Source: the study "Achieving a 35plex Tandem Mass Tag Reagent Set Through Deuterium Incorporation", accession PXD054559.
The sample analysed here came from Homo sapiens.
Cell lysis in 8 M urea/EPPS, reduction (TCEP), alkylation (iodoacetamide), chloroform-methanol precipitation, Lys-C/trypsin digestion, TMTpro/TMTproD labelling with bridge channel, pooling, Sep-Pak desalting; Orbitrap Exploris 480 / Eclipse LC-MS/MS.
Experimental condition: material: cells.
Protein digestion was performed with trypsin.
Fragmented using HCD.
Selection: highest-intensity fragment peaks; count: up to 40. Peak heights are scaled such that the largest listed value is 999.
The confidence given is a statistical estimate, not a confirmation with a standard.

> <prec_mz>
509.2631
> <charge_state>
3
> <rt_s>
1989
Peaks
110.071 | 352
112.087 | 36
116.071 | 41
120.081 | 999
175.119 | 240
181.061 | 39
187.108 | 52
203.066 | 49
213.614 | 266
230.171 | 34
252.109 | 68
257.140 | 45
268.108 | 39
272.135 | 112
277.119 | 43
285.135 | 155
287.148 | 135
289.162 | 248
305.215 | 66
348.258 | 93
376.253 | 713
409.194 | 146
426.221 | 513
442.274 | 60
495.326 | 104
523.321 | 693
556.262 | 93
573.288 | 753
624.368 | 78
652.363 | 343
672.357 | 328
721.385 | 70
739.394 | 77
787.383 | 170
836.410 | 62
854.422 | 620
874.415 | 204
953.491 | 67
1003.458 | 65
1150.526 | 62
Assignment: (tmtpro)-AFESDVFHNR
Match confidence: confident, 99%
Modified residues: a TMTpro tag on the N-terminus
Chemical formula: C62[13C]7H101N17[15N]2O20
Bonds covered: 9 of 9
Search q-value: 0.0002
Precursor neutral mass: 1524.767 Da
Residues the ladder does not order: none
Fragment assignments:
imm(H)	110.07
imm(R-17)	112.09
imm(F)	120.08
y1	175.12
int. SD	203.07
y3^2	213.61
int. HN	252.11
int. FH-28	257.14
y2-17	272.14
int. FE	277.12
int. FH	285.14
y4^2	287.15
y2	289.16
tag ion	305.22
a1	348.26
b1	376.25
y3-17	409.19
y3	426.22
a2	495.33
b2	523.32
y4-17	556.26
y4	573.29
a3	624.37
b3	652.36
y5	672.36
b4-18	721.39
b4	739.39
y6	787.38
b5-18	836.41
b5	854.42
y7	874.42
b6	953.49
y8	1003.46
y9	1150.53